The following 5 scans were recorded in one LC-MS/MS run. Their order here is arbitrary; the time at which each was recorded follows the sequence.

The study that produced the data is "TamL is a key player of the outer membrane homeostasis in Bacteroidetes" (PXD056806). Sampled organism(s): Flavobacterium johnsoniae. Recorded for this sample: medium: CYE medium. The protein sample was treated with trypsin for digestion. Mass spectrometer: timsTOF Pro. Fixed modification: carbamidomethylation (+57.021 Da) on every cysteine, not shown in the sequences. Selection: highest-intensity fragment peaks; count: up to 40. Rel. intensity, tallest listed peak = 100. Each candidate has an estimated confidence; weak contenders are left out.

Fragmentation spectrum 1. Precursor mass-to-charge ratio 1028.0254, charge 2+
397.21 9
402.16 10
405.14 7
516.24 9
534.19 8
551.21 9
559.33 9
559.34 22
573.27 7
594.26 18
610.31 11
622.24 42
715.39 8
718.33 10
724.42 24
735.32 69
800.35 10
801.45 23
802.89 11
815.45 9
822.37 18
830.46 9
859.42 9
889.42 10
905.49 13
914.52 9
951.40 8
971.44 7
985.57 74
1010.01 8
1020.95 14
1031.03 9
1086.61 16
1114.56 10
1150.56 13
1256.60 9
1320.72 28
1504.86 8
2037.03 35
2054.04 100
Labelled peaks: 985.57 y9, 735.32 b7, 622.24 b6, 1320.72 y12, 801.45 y7, 559.34 y5, 594.26 a6, 822.37 b8, 1086.61 y10, 551.21 b5, 914.52 y8, 1504.86 y14, 534.19 b5-NH3, 951.40 b9-H2O, 405.14 b4-H2O
Top hit: GYDSQALSFTAINQADLLK - very strong
Eluted at 75.5 min

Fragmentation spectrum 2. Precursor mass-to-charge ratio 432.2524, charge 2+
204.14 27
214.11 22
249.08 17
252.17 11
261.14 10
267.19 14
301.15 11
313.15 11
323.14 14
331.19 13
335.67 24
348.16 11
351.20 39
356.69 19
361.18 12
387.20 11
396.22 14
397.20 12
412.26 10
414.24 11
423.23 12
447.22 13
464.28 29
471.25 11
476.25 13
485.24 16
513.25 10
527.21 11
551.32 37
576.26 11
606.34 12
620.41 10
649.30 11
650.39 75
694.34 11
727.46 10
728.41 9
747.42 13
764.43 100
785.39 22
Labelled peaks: 764.43 y7, 650.39 y6, 351.20 y3, 551.32 y5, 464.28 y4, 204.14 y2, 747.42 y7-NH3, 414.24 internal NVSL
Top hit: VNVSLFGK - very strong
Eluted at 51.7 min

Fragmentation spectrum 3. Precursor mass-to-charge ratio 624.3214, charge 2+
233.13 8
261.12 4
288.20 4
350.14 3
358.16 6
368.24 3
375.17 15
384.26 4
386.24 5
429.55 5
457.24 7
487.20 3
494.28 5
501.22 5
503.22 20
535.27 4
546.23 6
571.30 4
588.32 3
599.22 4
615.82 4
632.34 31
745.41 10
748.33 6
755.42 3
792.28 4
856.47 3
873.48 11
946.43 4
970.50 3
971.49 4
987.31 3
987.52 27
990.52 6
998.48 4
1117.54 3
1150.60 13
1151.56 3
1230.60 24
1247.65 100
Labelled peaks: 1247.65 precursor, 632.34 y5, 987.52 y8, 503.22 b4, 375.17 b3, 1150.60 y9, 873.48 y7, 745.41 y6, 233.13 a2, 288.20 y2, 261.12 b2, 970.50 y8-NH3
Top hit: PYNQISEQLR - very strong
Eluted at 33.7 min

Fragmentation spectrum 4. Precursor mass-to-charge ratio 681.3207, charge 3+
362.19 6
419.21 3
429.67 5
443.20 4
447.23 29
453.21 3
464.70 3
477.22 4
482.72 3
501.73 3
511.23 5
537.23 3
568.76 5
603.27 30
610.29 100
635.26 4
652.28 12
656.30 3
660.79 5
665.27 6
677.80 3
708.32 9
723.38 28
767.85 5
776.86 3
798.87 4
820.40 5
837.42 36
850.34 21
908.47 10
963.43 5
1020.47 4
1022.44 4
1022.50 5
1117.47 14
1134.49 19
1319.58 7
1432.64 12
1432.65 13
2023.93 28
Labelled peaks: 610.29 y5, 837.42 y7, 603.27 b11 2+, 447.23 y4, 723.38 y6, 850.34 b7, 1134.49 b10, 1117.47 b10-NH3, 1432.65 b13, 908.47 y8, 708.32 b13-NH3 2+, 1319.58 b12, 362.19 y6 2+, 665.27 b5, 963.43 b8, 1022.50 y9, 820.40 y7-NH3, 1020.47 b9, 501.73 b9-H2O 2+, 419.21 y7 2+
Top hit: SYYHNANLGNANIYSANR - very strong
Eluted at 37.1 min

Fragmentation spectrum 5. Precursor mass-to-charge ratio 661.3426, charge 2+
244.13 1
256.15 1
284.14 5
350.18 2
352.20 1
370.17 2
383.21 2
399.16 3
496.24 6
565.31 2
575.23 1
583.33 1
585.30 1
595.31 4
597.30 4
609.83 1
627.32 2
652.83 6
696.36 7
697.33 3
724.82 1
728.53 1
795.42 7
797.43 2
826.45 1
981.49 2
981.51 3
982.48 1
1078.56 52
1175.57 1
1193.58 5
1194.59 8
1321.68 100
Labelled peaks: 1321.68 precursor, 1078.56 y9, 1194.59 y10 M+1, 696.36 y6, 795.42 y7, 496.24 y4, 652.83 precursor-NH3 2+, 1193.58 y10, 284.14 internal PW, 595.31 y5, 399.16 internal DPW, 981.51 y8, 383.21 internal PWV, 826.45 b7, 1175.57 b10, 244.13 b2
Top hit: KDPWVTVFSDK - very strong
Eluted at 58.9 min